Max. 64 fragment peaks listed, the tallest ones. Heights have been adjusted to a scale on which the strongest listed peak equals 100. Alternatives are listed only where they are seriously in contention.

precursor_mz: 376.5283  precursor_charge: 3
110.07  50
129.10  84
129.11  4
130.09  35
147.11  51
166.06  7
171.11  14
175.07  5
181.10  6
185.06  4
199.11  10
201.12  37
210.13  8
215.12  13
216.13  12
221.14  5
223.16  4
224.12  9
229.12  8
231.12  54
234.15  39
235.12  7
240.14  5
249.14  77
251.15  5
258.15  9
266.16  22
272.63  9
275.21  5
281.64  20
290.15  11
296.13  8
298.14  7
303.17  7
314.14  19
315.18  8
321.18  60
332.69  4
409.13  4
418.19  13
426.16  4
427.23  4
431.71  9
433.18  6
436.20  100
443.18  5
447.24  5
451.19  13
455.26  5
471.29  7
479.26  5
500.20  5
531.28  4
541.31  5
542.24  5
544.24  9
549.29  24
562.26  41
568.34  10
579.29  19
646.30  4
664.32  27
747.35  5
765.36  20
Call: KHPTDLDSSK
Reliability: 0.99
PTMs: none | Elemental formula: C47H78N14O18 | Precursor mass error: +1.1 ppm | Bond coverage: 8 of 9 | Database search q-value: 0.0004 | Neutral mass: 1126.563 Da | Cleavage: one end was not made by the enzyme
Ion assignments: 436.20 y4; 129.10 y1-H2O; 249.14 b2-NH3; 321.18 y3; 147.11 y1; 110.07 immonium H; 562.26 b5-NH3; 234.15 y2; 130.09 y1-NH3; 664.32 y6; 549.29 y5; 266.16 b2; 281.64 b5-NH3^2; 765.36 y7; 314.14 internal-PTD; 579.29 b5; 171.11 internal-PT-CO; 418.19 y4-H2O; 451.19 internal-HPTD; 216.13 y2-H2O; 290.15 b5^2; 199.11 internal-PT; 431.71 y8^2; 224.12 b4-NH3^2; 229.12 internal-DL; 296.13 internal-PTD-H2O; 303.17 y3-H2O; 235.12 internal-HP; 181.10 internal-PT-H2O; 747.35 y7-H2O; 542.24 internal-PTDLD; 447.24 b4-NH3; 175.07 internal-SS; 531.28 y5-H2O

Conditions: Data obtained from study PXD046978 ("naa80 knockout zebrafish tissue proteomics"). This sample is of Danio rerio origin. Sample conditions: material: gut; genotype: wild type. Digested with trypsin. Fragmentation by HCD; spectra measured on Orbitrap Exploris 480.